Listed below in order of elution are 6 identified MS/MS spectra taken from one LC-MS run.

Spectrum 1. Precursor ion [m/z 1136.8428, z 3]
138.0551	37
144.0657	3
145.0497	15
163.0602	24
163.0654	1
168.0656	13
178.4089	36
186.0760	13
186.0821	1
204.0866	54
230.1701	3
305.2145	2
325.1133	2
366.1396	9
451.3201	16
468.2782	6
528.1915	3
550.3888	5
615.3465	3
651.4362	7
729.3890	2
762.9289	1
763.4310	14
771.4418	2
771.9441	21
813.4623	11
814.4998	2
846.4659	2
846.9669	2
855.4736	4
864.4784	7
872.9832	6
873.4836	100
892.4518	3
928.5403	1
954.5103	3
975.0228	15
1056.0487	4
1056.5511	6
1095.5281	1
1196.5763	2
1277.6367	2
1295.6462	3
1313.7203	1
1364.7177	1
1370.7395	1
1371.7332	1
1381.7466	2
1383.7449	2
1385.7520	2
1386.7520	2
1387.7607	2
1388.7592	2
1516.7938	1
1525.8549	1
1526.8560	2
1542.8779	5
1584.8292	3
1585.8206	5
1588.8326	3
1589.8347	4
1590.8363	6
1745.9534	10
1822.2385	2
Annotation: 451.32 (y1) | 550.39 (y2) | 651.44 (y3) | 814.50 (y4) | 928.54 (y5) | 468.28 (b1) | 615.35 (b2) | 729.39 (b3) | 892.45 (b4) | 138.06 (HexNAc fragment) | 144.07 (HexNAc fragment) | 168.07 (HexNAc-2H2O) | 186.08 (HexNAc-H2O) | 204.09 (HexNAc) | 366.14 (HexHexNAc) | 528.19 (Hex2HexNAc) | 771.94 (Y0 2+) | 873.48 (Y1 2+) | 975.02 (Y2 2+) | 1056.05 (Y3 2+) | 1542.88 (Y0) | 1745.95 (Y1) | 305.21 (cleaved tag) | 1056.55 (Y3 2+ iso1)
Peptide matches:
1. [TMTpro]-YFN[Glycan:HexNAc2Hex9]YTVK[TMTpro] as its M+1 isotope (confidence 0.90)

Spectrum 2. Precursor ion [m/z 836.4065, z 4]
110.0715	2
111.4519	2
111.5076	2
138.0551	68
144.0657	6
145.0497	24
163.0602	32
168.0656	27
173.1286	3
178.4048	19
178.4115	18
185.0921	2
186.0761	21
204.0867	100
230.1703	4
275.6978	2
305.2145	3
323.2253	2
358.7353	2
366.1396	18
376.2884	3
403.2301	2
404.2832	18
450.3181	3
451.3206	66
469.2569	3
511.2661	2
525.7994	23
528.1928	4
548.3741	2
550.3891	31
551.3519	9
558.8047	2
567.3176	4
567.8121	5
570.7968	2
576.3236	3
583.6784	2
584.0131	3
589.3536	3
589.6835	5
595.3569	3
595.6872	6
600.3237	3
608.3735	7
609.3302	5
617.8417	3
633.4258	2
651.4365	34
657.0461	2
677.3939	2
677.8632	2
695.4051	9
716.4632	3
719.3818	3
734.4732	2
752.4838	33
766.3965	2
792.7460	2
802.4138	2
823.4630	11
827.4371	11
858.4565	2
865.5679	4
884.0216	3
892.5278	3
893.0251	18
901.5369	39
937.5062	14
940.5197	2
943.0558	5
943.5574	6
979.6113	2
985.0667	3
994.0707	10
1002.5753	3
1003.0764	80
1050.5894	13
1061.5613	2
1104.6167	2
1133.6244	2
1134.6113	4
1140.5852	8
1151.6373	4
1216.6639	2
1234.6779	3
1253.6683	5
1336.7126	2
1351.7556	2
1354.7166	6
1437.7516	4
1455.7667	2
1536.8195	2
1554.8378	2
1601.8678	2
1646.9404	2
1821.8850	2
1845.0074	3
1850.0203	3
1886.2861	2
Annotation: 451.32 (y1) | 550.39 (y2) | 275.70 (y2 2+) | 651.44 (y3) | 752.48 (y4) | 865.57 (y5) | 979.61 (y6) | 404.28 (b1) | 551.35 (b2) | 608.37 (b3) | 695.41 (b4) | 823.46 (b5) | 937.51 (b6) | 1050.59 (b7) | 1151.64 (b8) | 1351.76 (b10) | 633.43 (y3-H2O) | 734.47 (y4-H2O) | 677.39 (b4-H2O) | 1133.62 (b8-H2O) | 1134.61 (b8-NH3) | 1234.68 (b9-H2O) | 376.29 (a1) | 138.06 (HexNAc fragment) | 144.07 (HexNAc fragment) | 168.07 (HexNAc-2H2O) | 186.08 (HexNAc-H2O) | 204.09 (HexNAc) | 366.14 (HexHexNAc) | 528.19 (Hex2HexNAc) | 901.54 (Y0 2+) | 1003.08 (Y1 2+) | 1104.62 (Y2 2+) | 305.21 (cleaved tag)
Peptide matches:
1. [TMTpro]-VFGSQN[Glycan:HexNAc2Hex7]LTTVK[TMTpro] (confidence 0.90)

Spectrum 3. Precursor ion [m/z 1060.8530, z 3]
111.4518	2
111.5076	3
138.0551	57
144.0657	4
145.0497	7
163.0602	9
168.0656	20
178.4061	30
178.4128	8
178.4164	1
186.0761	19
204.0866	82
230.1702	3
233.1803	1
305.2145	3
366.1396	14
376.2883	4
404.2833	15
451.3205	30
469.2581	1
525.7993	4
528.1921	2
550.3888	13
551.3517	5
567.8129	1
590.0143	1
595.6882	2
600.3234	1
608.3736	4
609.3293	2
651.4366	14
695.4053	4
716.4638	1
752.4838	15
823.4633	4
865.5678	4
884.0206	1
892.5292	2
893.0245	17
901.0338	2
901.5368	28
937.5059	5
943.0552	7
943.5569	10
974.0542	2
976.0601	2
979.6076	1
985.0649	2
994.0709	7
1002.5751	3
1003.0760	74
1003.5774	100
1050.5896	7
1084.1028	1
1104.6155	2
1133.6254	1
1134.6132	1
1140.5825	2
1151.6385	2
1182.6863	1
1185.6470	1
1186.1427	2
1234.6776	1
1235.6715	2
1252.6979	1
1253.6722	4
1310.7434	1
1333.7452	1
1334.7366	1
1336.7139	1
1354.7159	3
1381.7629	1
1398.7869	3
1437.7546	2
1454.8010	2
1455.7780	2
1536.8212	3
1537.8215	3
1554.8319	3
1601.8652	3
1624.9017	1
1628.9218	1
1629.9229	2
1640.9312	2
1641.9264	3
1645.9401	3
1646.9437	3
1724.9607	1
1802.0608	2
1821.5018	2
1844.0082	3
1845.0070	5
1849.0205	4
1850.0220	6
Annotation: 451.32 (y1) | 550.39 (y2) | 651.44 (y3) | 752.48 (y4) | 865.57 (y5) | 979.61 (y6) | 1398.79 (y10) | 404.28 (b1) | 551.35 (b2) | 608.37 (b3) | 695.41 (b4) | 823.46 (b5) | 937.51 (b6) | 1050.59 (b7) | 1151.64 (b8) | 1252.70 (b9) | 1381.76 (y10-NH3) | 1133.63 (b8-H2O) | 1134.61 (b8-NH3) | 1234.68 (b9-H2O) | 1333.75 (b10-H2O) | 1334.74 (b10-NH3) | 376.29 (a1) | 138.06 (HexNAc fragment) | 144.07 (HexNAc fragment) | 168.07 (HexNAc-2H2O) | 186.08 (HexNAc-H2O) | 204.09 (HexNAc) | 366.14 (HexHexNAc) | 528.19 (Hex2HexNAc) | 901.54 (Y0 2+) | 1003.08 (Y1 2+) | 1104.62 (Y2 2+) | 1185.65 (Y3 2+) | 1802.06 (Y0) | 305.21 (cleaved tag) | 1003.58 (Y1 2+ iso1) | 1186.14 (Y3 2+ iso1) | 1235.67 (b9-H2O iso1)
Peptide matches:
1. [TMTpro]-VFGSQN[Glycan:HexNAc2Hex6]LTTVK[TMTpro] (confidence 0.90)

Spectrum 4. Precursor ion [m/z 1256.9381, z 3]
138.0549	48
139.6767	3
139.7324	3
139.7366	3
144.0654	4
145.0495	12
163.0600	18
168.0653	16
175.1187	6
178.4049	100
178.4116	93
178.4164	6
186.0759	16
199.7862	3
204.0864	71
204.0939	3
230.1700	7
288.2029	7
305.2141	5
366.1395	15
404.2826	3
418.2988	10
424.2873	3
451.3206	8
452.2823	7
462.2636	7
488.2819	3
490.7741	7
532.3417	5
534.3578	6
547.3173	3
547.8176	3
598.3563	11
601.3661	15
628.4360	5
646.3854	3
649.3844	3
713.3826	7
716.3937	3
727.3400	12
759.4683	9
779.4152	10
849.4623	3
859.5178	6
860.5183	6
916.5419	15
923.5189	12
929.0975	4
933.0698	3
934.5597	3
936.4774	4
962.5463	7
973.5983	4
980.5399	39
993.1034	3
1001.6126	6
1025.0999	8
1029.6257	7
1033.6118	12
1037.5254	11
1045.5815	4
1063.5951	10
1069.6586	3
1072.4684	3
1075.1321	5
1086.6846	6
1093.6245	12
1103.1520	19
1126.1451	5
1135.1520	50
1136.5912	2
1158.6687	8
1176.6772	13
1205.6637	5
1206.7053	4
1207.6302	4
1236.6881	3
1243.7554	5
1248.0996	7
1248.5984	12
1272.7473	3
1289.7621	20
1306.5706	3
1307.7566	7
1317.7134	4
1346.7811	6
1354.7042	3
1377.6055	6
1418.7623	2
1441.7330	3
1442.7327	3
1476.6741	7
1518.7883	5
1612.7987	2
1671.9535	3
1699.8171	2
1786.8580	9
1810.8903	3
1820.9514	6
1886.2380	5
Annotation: 451.32 (y1) | 598.36 (y2) | 713.38 (y3) | 923.52 (y5) | 462.26 (y5 2+) | 980.54 (y6) | 490.77 (y6 2+) | 1093.62 (y7) | 547.32 (y7 2+) | 1206.71 (y8) | 1307.76 (y9) | 418.30 (b1) | 532.34 (b2) | 646.39 (b3) | 759.47 (b4) | 860.52 (b5) | 973.60 (b6) | 1086.68 (b7) | 534.36 (y2-CH4SO) | 649.38 (y3-CH4SO) | 859.52 (y5-CH4SO) | 916.54 (y6-CH4SO) | 1029.63 (y7-CH4SO) | 1243.76 (y9-CH4SO) | 1069.66 (b7-NH3) | 138.05 (HexNAc fragment) | 144.07 (HexNAc fragment) | 168.07 (HexNAc-2H2O) | 186.08 (HexNAc-H2O) | 204.09 (HexNAc) | 366.14 (HexHexNAc) | 1033.61 (Y0 2+) | 1135.15 (Y1 2+) | 1236.69 (Y2 2+) | 1317.71 (Y3 2+) | 305.21 (cleaved tag) | 547.82 (y7 2+ iso1)
Peptide matches:
1. [TMTpro]-LNN[Glycan:HexNAc2Hex8]ITIIGPLDM[Oxidation]K[TMTpro] (confidence 0.90)

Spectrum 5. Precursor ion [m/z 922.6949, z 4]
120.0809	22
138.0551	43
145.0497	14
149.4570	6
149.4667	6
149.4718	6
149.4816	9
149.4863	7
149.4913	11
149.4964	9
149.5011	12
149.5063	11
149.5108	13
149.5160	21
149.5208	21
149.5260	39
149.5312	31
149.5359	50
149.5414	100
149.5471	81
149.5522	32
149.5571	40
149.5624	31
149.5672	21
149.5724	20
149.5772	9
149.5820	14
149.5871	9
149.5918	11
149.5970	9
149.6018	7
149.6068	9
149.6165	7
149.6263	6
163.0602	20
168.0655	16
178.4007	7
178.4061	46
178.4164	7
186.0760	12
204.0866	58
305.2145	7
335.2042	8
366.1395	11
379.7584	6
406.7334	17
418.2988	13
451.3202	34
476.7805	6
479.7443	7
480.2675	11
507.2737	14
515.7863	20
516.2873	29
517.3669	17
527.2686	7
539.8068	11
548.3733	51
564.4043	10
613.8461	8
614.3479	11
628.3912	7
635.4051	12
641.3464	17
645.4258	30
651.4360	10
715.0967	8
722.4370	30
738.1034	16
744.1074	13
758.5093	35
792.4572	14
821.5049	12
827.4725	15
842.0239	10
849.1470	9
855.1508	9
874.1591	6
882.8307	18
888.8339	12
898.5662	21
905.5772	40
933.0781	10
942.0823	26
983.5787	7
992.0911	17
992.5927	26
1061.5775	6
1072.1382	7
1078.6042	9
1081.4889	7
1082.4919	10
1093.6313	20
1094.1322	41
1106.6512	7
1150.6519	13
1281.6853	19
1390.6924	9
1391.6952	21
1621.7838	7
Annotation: 451.32 (y1) | 564.40 (y2) | 651.44 (y3) | 1078.60 (y7) | 539.81 (y7 2+) | 418.30 (b1) | 517.37 (b2) | 645.43 (b3) | 758.51 (b4) | 905.58 (b5) | 1061.58 (y7-NH3) | 138.06 (HexNAc fragment) | 168.07 (HexNAc-2H2O) | 186.08 (HexNAc-H2O) | 204.09 (HexNAc) | 366.14 (HexHexNAc) | 992.09 (Y0 2+) | 1093.63 (Y1 2+) | 120.08 (F immonium) | 305.21 (cleaved tag) | 992.59 (Y0 2+ iso1) | 1094.13 (Y1 2+ iso1)
Peptide matches:
1. [TMTpro]-LVQLFPN[Glycan:HexNAc2Hex8]DTSLK[TMTpro] as its M+2 isotope (confidence 0.90)

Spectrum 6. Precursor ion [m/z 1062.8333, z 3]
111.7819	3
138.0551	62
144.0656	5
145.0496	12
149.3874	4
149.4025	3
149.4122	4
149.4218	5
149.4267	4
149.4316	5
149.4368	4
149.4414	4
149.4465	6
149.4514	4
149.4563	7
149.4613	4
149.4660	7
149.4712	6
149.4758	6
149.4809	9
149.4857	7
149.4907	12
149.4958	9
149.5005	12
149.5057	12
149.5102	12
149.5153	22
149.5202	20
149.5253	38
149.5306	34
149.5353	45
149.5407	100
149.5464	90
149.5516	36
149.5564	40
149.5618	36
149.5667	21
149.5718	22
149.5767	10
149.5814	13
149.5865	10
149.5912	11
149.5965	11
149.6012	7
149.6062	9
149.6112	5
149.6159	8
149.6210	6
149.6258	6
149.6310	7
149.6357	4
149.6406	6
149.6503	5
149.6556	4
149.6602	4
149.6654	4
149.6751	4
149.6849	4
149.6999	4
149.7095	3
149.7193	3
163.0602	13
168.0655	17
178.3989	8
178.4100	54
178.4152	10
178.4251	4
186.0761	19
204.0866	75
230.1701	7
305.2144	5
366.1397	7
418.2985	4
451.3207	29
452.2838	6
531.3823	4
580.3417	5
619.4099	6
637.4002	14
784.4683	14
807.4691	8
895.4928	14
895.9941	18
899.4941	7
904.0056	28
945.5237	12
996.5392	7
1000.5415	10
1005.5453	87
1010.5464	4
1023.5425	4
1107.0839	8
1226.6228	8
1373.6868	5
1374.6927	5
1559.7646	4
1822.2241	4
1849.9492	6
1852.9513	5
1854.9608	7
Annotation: 451.32 (y1) | 637.40 (y2) | 784.47 (y3) | 899.49 (y4) | 1000.54 (y5) | 452.28 (b1) | 580.34 (b2) | 807.47 (b4) | 1023.54 (b6) | 138.06 (HexNAc fragment) | 144.07 (HexNAc fragment) | 168.07 (HexNAc-2H2O) | 186.08 (HexNAc-H2O) | 204.09 (HexNAc) | 366.14 (HexHexNAc) | 904.01 (Y0 2+) | 1107.08 (Y2 2+) | 305.21 (cleaved tag)
Peptide matches:
1. [TMTpro]-FQN[Glycan:HexNAc2Hex6]ITDFWK[TMTpro] as its M+1 isotope (confidence 0.90)

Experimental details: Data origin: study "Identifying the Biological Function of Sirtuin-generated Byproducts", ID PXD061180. Species sampled: Homo sapiens. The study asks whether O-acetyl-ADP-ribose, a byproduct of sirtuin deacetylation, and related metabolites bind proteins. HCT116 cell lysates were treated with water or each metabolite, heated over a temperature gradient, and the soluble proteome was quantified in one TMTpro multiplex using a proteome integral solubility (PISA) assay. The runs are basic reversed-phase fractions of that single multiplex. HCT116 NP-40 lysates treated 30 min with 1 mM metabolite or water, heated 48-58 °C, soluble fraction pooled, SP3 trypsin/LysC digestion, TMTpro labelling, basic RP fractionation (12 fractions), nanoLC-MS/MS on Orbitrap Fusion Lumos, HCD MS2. The protein sample was treated with trypsin for digestion. Spectra from Orbitrap Fusion Lumos, fragmentation method HCD.